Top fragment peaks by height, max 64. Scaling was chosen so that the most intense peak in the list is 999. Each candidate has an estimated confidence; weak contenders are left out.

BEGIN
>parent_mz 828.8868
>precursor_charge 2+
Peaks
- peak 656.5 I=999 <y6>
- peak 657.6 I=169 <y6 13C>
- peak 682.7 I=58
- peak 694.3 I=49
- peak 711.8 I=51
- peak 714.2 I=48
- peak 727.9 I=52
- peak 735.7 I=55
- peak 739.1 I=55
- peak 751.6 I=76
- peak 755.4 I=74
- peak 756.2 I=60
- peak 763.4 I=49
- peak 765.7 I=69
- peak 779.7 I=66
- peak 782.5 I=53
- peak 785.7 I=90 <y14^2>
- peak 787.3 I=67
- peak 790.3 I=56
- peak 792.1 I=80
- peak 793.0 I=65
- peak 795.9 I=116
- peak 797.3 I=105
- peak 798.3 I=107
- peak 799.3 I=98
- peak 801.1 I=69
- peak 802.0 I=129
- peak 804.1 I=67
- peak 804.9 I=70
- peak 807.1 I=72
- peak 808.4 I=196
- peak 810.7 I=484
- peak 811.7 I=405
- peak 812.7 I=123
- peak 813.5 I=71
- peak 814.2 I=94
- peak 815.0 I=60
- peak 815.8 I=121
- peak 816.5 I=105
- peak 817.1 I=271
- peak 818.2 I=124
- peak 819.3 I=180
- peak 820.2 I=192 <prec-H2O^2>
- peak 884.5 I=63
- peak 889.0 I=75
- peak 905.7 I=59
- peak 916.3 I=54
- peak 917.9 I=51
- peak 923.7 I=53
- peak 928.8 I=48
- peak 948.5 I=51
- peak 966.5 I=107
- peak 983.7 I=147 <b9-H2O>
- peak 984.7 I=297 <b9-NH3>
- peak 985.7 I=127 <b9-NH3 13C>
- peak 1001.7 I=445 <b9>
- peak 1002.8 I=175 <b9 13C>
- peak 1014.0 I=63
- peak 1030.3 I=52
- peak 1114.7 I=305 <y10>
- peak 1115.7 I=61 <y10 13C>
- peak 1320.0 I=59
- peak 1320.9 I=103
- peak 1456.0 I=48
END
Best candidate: SVNNQPDFVPPGDDR
ID confidence: probable
Precursor error: +3.1 ppm
Explained intensity: 37%
Source protein: ATP-dependent 6-phosphofructokinase (PFK, D8QW81)
Measured neutral mass: 1655.759 Da

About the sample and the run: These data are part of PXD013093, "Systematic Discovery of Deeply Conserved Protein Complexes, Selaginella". In terms of species, the sample is from Selaginella moellendorffii. The sample: run type: fraction series; material: green tissue; extract: native protein extract, size exclusion chromatography; fraction: SEC fraction 20. Digestion: trypsin. MS used: Orbitrap Fusion Lumos. Fragment tolerance: 0.5 m/z.